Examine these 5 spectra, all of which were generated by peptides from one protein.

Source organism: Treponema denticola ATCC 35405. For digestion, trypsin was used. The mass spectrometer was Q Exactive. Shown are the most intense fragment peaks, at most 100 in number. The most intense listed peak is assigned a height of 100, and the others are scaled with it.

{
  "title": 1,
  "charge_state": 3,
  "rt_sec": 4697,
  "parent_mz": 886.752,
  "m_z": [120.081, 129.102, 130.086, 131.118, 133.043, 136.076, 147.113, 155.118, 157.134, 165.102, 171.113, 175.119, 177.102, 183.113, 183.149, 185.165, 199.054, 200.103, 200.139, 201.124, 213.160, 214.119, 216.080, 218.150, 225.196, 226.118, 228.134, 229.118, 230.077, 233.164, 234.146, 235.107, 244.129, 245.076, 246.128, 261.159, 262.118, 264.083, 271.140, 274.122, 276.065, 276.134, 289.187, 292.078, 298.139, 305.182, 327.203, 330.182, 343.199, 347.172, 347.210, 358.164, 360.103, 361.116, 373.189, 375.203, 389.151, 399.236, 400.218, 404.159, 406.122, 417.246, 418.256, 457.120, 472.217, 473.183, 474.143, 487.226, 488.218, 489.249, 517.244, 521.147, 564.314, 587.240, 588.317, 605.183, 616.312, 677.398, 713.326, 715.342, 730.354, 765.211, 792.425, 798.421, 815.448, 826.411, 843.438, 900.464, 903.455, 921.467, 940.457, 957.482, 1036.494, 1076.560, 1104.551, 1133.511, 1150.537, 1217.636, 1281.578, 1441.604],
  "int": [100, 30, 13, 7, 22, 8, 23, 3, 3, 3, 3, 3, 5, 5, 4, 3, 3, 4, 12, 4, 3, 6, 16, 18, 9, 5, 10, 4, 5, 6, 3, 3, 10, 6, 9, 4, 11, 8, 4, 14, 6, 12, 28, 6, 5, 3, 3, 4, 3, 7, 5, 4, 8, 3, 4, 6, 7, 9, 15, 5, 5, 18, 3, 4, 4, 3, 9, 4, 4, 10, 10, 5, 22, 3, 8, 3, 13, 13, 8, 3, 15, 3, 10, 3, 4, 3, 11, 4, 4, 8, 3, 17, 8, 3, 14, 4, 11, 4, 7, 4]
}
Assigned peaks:
120.081: imm(F)
129.102: y1-H2O
130.086: y1-NH3
133.043: imm(C(cam))
147.113: y1
171.113: int IG
185.165: int IV-CO
200.103: int QA
200.139: y2-H2O
201.124: y2-NH3
213.160: int IV
214.119: int VN
218.150: y2
226.118: b2-H2O
228.134: int NI
229.118: int DL
230.077: int ND
233.164: int FL-CO
244.129: b2
245.076: int DE
246.128: int C[Carbamidomethyl]I-CO
261.159: int FL
262.118: int GGF
264.083: int C[Carbamidomethyl]M-CO
271.140: int QAA
274.122: int C[Carbamidomethyl]I
276.065: int DC[Carbamidomethyl]
276.134: int FQ
289.187: y3
292.078: int C[Carbamidomethyl]M
327.203: int IVN
347.172: int FQA
358.164: int EDL
360.103: int DED
361.116: int MND
373.189: int C[Carbamidomethyl]IV
375.203: int IGGF
389.151: int DC[Carbamidomethyl]I
399.236: y4-H2O
400.218: y4-NH3
404.159: b3
406.122: int C[Carbamidomethyl]MN
417.246: y4
474.143: int NDED
488.218: int DC[Carbamidomethyl]IV
489.249: a4
517.244: b4
521.147: int C[Carbamidomethyl]MND
564.314: y5
588.317: a5
616.312: b5
677.398: y6
713.326: b6-NH3
730.354: b6
792.425: y7
815.448: a7
826.411: b7-NH3
843.438: b7
900.464: b8
903.455: y8-H2O
921.467: y8
940.457: b9-NH3
957.482: b9
1036.494: y9
1076.560: a10
1104.551: b10
1133.511: y10-NH3
1150.537: y10
1217.636: b11
1281.578: y11
1441.604: y12
Suggested sequence: KDC[Carbamidomethyl]IVNIGGFLC[Carbamidomethyl]MNDEDLFQAAK [0.99]

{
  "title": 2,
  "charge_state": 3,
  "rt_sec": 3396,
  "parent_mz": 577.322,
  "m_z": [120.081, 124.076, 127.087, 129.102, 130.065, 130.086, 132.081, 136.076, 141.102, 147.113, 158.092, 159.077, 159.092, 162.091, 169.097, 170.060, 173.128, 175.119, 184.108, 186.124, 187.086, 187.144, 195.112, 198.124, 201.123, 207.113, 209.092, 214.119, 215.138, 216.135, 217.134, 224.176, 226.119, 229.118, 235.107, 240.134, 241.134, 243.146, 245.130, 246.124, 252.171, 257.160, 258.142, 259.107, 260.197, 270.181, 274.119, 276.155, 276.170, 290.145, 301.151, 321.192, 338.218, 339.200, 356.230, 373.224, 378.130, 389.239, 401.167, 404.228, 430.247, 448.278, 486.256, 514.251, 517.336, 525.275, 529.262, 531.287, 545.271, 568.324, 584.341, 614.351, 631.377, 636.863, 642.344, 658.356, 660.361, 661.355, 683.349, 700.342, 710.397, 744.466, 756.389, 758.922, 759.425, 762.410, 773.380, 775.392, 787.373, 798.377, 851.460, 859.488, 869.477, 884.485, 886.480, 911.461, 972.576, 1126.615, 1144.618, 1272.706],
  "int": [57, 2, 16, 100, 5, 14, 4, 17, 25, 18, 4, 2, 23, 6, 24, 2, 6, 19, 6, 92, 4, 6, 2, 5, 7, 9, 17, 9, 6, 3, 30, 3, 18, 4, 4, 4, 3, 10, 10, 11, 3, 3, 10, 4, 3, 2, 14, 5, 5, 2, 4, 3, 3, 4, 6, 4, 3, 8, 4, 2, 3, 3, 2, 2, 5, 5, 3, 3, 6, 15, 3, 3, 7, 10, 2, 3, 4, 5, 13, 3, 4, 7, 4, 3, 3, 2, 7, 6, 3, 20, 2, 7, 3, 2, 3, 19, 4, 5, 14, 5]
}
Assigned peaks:
120.081: imm(F)
129.102: y1-H2O
130.086: y1-NH3
147.113: y1
186.124: a2
214.119: b2
258.142: y2-H2O
276.155: y2
301.151: int KGD
356.230: int LNK
373.224: int PFK
389.239: y3
401.167: int GDID
430.247: y7++
517.336: y4
545.271: int PFKGD
568.324: b5-H2O
614.351: y5-NH3
631.377: y5
636.863: y11++
658.356: int PFKGDI
710.397: y12++
744.466: y6
758.922: y13++
759.425: y13++ isotope
859.488: y7
972.576: y8
1126.615: y10-H2O
1144.618: y10
1272.706: y11
Suggested sequence: NVPFKGDIDLNKLEK [0.99]

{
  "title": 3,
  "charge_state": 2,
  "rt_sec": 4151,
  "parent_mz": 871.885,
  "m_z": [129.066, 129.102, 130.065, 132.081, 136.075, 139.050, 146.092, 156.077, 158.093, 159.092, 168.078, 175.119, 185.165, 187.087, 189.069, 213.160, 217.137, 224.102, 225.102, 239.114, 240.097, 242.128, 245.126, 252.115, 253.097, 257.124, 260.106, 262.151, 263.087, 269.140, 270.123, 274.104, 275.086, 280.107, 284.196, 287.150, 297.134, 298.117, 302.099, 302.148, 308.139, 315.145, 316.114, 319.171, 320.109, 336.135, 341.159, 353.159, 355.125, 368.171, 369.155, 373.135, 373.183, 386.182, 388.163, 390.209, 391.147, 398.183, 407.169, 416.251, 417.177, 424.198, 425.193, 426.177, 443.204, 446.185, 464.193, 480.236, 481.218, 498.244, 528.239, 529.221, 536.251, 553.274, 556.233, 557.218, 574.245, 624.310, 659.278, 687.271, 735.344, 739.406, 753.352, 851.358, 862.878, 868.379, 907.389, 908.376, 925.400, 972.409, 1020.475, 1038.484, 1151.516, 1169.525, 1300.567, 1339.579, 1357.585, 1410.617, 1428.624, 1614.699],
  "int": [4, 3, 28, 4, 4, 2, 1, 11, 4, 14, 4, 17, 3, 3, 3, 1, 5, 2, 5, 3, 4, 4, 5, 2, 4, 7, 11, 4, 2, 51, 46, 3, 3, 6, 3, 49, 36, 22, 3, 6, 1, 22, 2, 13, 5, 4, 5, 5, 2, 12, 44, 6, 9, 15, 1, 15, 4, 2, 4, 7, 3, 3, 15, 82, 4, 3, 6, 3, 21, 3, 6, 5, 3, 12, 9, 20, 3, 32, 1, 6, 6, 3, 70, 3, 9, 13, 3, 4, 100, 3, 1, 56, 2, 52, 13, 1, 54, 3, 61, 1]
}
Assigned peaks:
129.066: int AG
136.075: imm(Y)
158.093: y1-NH3
159.092: imm(W)
175.119: y1
189.069: int GM
245.126: y2-NH3
260.106: int AGM
262.151: y2
263.087: int MM
287.150: a2
297.134: b2-H2O
298.117: b2-NH3
302.099: int GDE
302.148: y3-NH3
315.145: b2
316.114: int DEA
319.171: y3
320.109: int GMM
368.171: b3-H2O
369.155: b3-NH3
373.135: int GDEA
373.183: y4-NH3
386.182: b3
390.209: y4
391.147: int AGMM
417.177: int MIGD
425.193: b4-H2O
426.177: b4-NH3
443.204: b4
446.185: int WAGM
536.251: y5-NH3
553.274: y5
556.233: b5-H2O
557.218: b5-NH3
574.245: b5
624.310: y6
687.271: b6-H2O
735.344: y7-H2O
753.352: y7
851.358: y8-NH3
862.878: prec-H2O++
868.379: y8
907.389: y9-H2O
908.376: y9-NH3
925.400: y9
972.409: b9-H2O
1020.475: y10-H2O
1038.484: y10
1151.516: y11-H2O
1169.525: y11
1300.567: y12
1339.579: y13-H2O
1357.585: y13
1410.617: y14-H2O
1428.624: y14
1614.699: y15
Suggested sequence: QWAGMMIGDEAYAGSR [0.99]

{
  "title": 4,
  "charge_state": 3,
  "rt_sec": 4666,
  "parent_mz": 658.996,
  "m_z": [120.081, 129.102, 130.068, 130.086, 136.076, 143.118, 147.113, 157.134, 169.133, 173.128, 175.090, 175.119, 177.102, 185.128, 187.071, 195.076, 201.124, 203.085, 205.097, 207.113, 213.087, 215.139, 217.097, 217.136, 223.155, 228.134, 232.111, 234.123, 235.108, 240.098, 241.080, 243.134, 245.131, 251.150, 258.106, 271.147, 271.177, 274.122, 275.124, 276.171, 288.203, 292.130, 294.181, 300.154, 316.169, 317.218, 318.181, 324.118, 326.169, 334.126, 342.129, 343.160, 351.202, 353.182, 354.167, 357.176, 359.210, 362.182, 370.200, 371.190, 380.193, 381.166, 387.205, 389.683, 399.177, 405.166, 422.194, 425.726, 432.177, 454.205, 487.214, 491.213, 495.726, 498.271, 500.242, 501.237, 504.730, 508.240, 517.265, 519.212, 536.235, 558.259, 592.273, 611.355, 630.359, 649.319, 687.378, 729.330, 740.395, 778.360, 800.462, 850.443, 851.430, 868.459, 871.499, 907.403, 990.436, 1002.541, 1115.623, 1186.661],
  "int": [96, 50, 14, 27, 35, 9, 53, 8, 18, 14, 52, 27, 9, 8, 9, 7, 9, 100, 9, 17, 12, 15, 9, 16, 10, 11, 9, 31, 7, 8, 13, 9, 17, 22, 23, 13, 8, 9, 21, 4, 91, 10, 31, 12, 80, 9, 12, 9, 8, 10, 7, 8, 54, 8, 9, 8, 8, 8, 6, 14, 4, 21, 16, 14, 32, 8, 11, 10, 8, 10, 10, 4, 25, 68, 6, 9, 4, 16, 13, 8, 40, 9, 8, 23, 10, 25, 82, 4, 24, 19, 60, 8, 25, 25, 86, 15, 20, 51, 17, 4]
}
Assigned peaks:
120.081: imm(F)
129.102: y1-H2O
130.086: y1-NH3
147.113: y1
234.123: a2
276.171: y2-H2O
294.181: y2
318.181: int IFG
351.202: y3
353.182: int QEI-H2O
357.176: int VQE
362.182: int HLE-H2O
371.190: int QEI
380.193: int HLE
381.166: b3-H2O
389.683: b6++
399.177: b3
422.194: int FHH
425.726: y7-H2O++
454.205: b7++
495.726: b8-H2O++
498.271: y4
504.730: b8++
508.240: a4
519.212: b4-NH3
536.235: b4
611.355: y5
649.319: b5
740.395: y6
778.360: b6
850.443: y7-H2O
851.430: y7-NH3
868.459: y7
907.403: b7
990.436: b8-H2O
Suggested sequence: NFHHLEETVQEIFGFK [0.99]

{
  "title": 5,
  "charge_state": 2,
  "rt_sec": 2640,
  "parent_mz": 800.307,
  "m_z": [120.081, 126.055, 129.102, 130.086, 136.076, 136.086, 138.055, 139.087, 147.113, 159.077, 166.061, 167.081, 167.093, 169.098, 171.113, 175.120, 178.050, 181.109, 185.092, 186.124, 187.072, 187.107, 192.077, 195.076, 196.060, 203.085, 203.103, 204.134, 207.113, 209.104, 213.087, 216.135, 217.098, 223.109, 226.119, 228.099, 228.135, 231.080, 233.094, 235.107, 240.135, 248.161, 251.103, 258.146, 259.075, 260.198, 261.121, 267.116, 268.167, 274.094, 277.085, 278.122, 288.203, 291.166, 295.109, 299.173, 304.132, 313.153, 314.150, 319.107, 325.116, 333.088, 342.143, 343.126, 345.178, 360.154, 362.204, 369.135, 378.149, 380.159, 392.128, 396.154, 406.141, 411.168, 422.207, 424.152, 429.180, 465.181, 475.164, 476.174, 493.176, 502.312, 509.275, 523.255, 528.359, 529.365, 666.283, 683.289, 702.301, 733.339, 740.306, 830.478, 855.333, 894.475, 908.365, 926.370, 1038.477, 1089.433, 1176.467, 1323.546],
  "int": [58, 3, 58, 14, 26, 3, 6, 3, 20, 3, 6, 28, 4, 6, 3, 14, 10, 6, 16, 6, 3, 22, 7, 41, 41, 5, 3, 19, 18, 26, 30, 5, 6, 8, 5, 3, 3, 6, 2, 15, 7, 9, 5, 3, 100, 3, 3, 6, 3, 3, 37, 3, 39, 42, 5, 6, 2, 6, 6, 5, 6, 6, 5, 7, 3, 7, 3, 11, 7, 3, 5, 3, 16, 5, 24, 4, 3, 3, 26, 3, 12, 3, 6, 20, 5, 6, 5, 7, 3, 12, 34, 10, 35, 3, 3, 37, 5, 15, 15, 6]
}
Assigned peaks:
120.081: imm(F)
129.102: y1-H2O
130.086: y1-NH3
136.076: imm(Y)
147.113: y1
159.077: int AD-CO
186.124: y2-H2O
187.072: int AD
187.107: y2-NH3
204.134: y2
207.113: int FS-CO
213.087: b2-CH4SO
217.098: int FS-H2O
223.109: int SY-CO
233.094: int TM
235.107: int FS
251.103: int SY
259.075: b2-H2O
267.116: int M[Oxidation]F-CO
277.085: b2
291.166: y3
295.109: int M[Oxidation]F
319.107: int GC[Carbamidomethyl]T
333.088: int DGC[Carbamidomethyl]
360.154: b3-CH4SO
406.141: b3-H2O
422.207: y4
424.152: b3
493.176: b4-H2O
523.255: y5
683.289: y6
740.306: y7
855.333: y8
908.365: y9-H2O
926.370: y9
1089.433: y10
1176.467: y11
Suggested sequence: EM[Oxidation]FSYADGC[Carbamidomethyl]TMSGK [0.99]

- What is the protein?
  Tyrosine phenol-lyase (tpl, Q73NN4).

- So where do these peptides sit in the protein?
  QWAGMMIGDEAYAGSR (63-78), NFHHLEETVQEIFGFK (79-94), NVPFKGDIDLNKLEK (154-168), EMFSYADGCTMSGK (246-259), KDCIVNIGGFLCMNDEDLFQAAK (260-282).

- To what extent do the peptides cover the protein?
  They cover 84 of 459 residues (18%).